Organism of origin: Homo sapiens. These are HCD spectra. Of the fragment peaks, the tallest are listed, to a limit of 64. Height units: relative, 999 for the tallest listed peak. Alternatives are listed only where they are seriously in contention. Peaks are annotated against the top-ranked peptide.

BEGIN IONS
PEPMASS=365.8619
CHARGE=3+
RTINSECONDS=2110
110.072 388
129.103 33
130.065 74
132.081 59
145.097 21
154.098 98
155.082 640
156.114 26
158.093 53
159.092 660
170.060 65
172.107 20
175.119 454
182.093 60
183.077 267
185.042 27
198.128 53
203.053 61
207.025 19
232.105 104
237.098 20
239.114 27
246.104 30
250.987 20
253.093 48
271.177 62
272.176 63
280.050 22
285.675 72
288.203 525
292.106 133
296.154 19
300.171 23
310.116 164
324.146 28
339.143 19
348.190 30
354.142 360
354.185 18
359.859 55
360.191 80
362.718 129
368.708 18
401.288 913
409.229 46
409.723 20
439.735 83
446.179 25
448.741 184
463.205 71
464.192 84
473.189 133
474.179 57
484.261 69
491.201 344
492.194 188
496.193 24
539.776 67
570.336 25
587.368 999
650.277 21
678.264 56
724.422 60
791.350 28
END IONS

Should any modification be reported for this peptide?
No, none.

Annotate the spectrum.
175.119 -> y1 +R | 288.203 -> y2 +I | 401.288 -> y3 +L | 587.368 -> y4 +W | 724.422 -> y5 +H | 362.718 -> y5++ | 448.741 -> y7++ +GD | 484.261 -> y8++ +A | 158.093 -> y1-NH3 | 271.177 -> y2-NH3 | 570.336 -> y4-NH3 | 285.675 -> y4-NH3++ | 439.735 -> y7-H2O++ | 182.093 -> b2-H2O | 183.077 -> b2-NH3 | 239.114 -> b3-H2O | 354.142 -> b4-H2O | 491.201 -> b5-H2O | 246.104 -> b5-H2O++ | 678.264 -> b6-NH3 | 339.143 -> b6-H2O++ | 791.350 -> b7-NH3 | 172.107 -> a2 | 359.859 -> prec-H2O+++ | 253.093 -> int(DH) | 272.176 -> int(WL-CO) | 296.154 -> int(HW-CO) | 300.171 -> int(WL) | 310.116 -> int(GDH) | 324.146 -> int(HW) | 496.193 -> int(GDHW) | 110.072 -> immonium H | 159.092 -> immonium W

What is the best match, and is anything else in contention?
QAGDHWLIR, 99%